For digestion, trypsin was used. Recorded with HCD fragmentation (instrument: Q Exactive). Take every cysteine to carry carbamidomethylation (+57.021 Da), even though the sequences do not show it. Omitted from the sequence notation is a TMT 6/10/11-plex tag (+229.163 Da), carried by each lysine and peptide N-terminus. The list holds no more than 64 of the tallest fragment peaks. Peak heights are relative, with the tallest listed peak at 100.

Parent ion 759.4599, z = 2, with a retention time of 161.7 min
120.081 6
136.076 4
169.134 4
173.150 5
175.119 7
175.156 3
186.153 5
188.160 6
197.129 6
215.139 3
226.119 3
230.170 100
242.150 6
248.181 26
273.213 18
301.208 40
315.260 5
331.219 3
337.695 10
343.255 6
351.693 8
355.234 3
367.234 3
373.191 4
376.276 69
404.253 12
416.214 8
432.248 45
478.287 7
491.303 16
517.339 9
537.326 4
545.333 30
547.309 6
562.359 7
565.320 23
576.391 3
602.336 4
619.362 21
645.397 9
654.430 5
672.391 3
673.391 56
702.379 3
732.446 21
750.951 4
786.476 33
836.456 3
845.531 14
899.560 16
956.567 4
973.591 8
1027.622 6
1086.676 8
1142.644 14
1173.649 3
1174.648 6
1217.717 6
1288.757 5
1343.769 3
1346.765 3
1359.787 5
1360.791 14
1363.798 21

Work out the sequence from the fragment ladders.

For the precursor at m/z 759.4599 in charge state 2+, the neutral mass is 1516.905 Da.

We read the y series from the C-terminus, starting from water plus a proton (19.018):
y1 376.276: +357.258 = K(+229.16)
y2 491.303: +115.027 = D
y3 619.362: +128.059 = Q
y4 732.446: +113.084 = L/I
y5 845.531: +113.085 = L/I
y6 973.591: +128.060 = Q
y7 1086.676: +113.085 = L/I
y8 1217.717: +131.041 = M
What is left from the last y ion to MH+: 300.20 = A with the terminal +229.16

Beginning at a proton (1.007), read the b ions from the N-terminus:
b1 301.208: +300.201 = A with the terminal +229.16
b2 432.248: +131.040 = M
b3 545.333: +113.085 = L/I
b4 673.391: +128.058 = Q
b5 786.476: +113.085 = L/I
b6 899.560: +113.084 = L/I
b7 1027.622: +128.062 = Q
b8 1142.644: +115.022 = D
From the last b ion to the whole peptide (MH+, less water): 357.26 = K(+229.16)

So the match is AMLQLLQDK, and its mass works out to 1516.905 Da. The ladders do not distinguish L from I.

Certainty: confident
Fragment annotation: 230.170 (intact tag), 376.276 (y1), 673.391 (b4), 432.248 (b2), 301.208 (b1), 786.476 (b5), 545.333 (b3), 732.446 (y4), 619.362 (y3), 273.213 (a1), 491.303 (y2), 899.560 (b6), 845.531 (y5), 1142.644 (b8), 404.253 (a2), 517.339 (a3), 645.397 (a4), 973.591 (y6), 1086.676 (y7), 1027.622 (b7), 1217.717 (y8), 242.150 (int LQ), 956.567 (y6-NH3), 750.951 (p-NH3(2+)), 602.336 (y3-NH3), 373.191 (int MLQ), 355.234 (int LQL)